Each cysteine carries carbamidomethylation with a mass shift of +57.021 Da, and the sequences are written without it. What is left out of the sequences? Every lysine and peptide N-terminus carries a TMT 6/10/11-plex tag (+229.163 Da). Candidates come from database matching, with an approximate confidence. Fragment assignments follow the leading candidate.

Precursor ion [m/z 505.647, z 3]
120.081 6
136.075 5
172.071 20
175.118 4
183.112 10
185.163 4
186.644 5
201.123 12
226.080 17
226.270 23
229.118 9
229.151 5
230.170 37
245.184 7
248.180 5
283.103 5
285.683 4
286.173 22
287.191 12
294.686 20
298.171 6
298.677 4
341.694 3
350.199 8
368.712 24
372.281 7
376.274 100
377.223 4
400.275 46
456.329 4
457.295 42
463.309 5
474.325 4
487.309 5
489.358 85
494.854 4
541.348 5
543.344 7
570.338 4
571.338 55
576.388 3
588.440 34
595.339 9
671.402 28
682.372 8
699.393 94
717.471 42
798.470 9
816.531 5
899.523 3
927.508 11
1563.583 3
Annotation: {"376.27": "y(1) +K", "489.36": "y(2) +L", "245.18": "y(2)^2", "717.47": "y(4) +EV", "816.53": "y(5) +V", "287.19": "b(1) +G", "400.28": "b(2) +L", "457.30": "b(3) +G", "571.34": "b(4) +N", "699.39": "b(5) +Q", "798.47": "b(6) +V", "927.51": "b(7) +E", "682.37": "b(5)-NH3", "372.28": "a(2)", "543.34": "a(4)", "671.40": "a(5)", "172.07": "int GN", "201.12": "int VE-CO", "229.12": "int VE", "230.17": "whole tag"}
Candidate: GLGNQVEVLK, 0.99
Modifications: only the fixed ones
Molecular formula: C62[13C]8H121N15[15N]2O19
Share of listed intensity explained: 70%
Backbone bonds with an ion: 9 of 9
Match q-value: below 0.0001
From protein: Disco-interacting protein 2 homolog B (DIP2B, Q9P265)
Measured neutral mass: 1513.919 Da

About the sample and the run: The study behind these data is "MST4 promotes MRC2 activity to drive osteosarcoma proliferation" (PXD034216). Organism(s): Homo sapiens. Sample conditions: strain: SaOS-2; material: osteosarcoma cells; tmt mix: MST4 overexpression and empty vector control, three replicates each. Protease for the digest: trypsin. Setup: Orbitrap Fusion, HCD.